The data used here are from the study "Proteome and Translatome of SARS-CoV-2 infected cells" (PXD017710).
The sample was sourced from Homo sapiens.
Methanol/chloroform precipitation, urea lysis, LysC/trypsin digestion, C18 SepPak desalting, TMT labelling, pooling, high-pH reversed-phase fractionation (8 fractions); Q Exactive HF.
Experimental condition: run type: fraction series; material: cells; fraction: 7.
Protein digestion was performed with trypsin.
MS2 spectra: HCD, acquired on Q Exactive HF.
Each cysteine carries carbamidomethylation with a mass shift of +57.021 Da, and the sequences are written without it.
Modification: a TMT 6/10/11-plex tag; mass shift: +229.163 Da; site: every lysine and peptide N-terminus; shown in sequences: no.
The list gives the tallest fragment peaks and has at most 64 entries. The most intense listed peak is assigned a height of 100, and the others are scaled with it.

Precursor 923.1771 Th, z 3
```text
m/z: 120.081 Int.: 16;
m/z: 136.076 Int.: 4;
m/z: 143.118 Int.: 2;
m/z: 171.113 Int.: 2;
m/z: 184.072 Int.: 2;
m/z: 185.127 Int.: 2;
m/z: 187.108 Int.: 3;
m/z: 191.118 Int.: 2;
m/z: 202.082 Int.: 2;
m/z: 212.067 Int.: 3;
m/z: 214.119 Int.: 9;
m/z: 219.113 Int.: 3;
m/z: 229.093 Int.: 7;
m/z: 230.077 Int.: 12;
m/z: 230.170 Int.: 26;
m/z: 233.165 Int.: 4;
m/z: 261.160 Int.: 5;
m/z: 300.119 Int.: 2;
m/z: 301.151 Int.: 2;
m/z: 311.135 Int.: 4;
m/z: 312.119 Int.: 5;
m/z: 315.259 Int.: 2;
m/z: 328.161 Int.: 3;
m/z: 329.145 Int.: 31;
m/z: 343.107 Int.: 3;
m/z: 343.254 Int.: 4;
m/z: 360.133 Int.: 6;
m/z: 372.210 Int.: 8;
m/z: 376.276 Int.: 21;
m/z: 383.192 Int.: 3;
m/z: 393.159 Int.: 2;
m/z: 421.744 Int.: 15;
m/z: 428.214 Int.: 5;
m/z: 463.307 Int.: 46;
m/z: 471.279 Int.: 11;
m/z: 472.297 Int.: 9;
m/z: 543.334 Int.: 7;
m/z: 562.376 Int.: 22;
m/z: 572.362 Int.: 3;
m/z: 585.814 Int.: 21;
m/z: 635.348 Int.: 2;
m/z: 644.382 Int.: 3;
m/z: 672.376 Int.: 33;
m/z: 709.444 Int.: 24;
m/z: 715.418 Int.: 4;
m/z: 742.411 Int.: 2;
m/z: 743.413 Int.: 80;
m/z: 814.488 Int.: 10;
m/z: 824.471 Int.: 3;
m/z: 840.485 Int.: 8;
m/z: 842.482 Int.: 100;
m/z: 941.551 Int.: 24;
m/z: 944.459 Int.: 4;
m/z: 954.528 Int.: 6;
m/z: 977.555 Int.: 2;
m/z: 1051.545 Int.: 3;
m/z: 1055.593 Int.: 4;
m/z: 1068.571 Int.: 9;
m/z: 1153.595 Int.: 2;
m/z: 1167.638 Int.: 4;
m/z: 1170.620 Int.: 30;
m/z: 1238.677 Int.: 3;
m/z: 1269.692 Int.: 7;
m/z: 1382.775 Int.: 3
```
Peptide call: LEAEAVVNDVLFAVNNMFVSK
ID confidence: 99%
Precursor mass error: +2.3 ppm; Explained intensity: 86%; Bond coverage: 20 of 20; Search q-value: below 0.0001; Taxon: Homo sapiens; Neutral mass: 2766.509 Da
Peak assignments: 120.081 immonium F, 143.118 AV-CO internal, 171.113 AV internal, 187.108 VS internal, 191.118 FA-CO internal, 202.082 ND-CO internal, 214.119 VN internal, 219.113 FA internal, 229.093 NN internal, 230.077 ND internal, 230.170 tag ion, 233.165 LF-CO internal, 261.160 LF internal, 315.259 a1, 328.161 VNN internal, 329.145 VND internal, 343.254 b1, 360.133 NNM internal, 376.276 y1, 393.159 NMF internal, 428.214 VVND internal, 463.307 y2, 472.297 b2, 543.334 b3, 562.376 y3, 644.382 a4, 672.376 b4, 709.444 y4, 715.418 a5, 743.413 b5, 814.488 a6, 824.471 b6-H2O, 840.485 y5, 842.482 b6, 941.551 b7, 954.528 y6, 1051.545 y7-NH3, 1055.593 b8, 1068.571 y7, 1153.595 b9-NH3, 1167.638 y8, 1170.620 b9, 1238.677 y9, 1269.692 b10, 1382.775 b11